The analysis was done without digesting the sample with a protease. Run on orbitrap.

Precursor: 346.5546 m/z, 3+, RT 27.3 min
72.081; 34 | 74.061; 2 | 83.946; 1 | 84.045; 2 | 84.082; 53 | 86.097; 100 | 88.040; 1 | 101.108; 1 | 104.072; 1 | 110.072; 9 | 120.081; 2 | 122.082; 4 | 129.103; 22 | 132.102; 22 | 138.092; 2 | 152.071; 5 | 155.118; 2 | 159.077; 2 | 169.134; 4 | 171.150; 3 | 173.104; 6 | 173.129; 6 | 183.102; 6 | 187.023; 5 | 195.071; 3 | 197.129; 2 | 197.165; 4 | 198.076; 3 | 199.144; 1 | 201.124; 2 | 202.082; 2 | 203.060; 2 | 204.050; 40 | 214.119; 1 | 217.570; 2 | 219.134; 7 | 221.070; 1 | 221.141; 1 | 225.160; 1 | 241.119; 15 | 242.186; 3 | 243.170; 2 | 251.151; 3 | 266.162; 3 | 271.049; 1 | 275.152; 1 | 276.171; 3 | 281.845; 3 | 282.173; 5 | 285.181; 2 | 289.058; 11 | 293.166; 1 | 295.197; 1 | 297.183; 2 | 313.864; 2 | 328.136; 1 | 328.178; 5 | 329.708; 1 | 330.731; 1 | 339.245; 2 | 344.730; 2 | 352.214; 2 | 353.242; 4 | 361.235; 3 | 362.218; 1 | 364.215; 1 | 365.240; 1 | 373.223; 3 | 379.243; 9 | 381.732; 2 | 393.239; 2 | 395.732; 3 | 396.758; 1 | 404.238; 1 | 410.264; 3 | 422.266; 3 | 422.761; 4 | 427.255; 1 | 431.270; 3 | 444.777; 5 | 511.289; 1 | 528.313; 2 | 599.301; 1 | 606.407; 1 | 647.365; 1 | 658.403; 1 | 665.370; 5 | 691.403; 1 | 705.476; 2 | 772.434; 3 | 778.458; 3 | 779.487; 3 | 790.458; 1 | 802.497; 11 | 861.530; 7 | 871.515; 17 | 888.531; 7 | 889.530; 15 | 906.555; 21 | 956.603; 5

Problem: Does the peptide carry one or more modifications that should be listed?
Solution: None to report.

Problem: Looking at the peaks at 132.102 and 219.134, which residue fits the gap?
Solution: The difference is 87.032, which corresponds to serine (S), residue mass 87.032.

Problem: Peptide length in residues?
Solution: 9 amino acid residues.

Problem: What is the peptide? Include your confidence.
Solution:
#1 KLHKVVNSI, high

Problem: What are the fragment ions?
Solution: Imm-V (72.081) | Imm-K-NH3 (84.082) | Imm-L/I (86.097) | a_1 (101.108) | Imm-H (110.072) | y_1 (132.102) | int VV-CO (171.150) | int VV (199.144) | y_2-H2O (201.124) | int NS (202.082) | int VN (214.119) | y_2 (219.134) | b_2-NH3 (225.160) | b_2 (242.186) | int LH (251.151) | y_7^3 (266.162) | b_5-NH3^2 (295.197) | b_6-NH3^2 (344.730) | b_6^2 (353.242) | b_3-H2O (361.235) | b_3-NH3 (362.218) | b_3 (379.243) | b_7^2 (410.264) | b_8-H2O^2 (444.777) | b_5 (606.407) | b_6 (705.476) | y_7-H2O (778.458) | b_7-NH3 (802.497) | b_8-NH3 (889.530) | b_8 (906.555)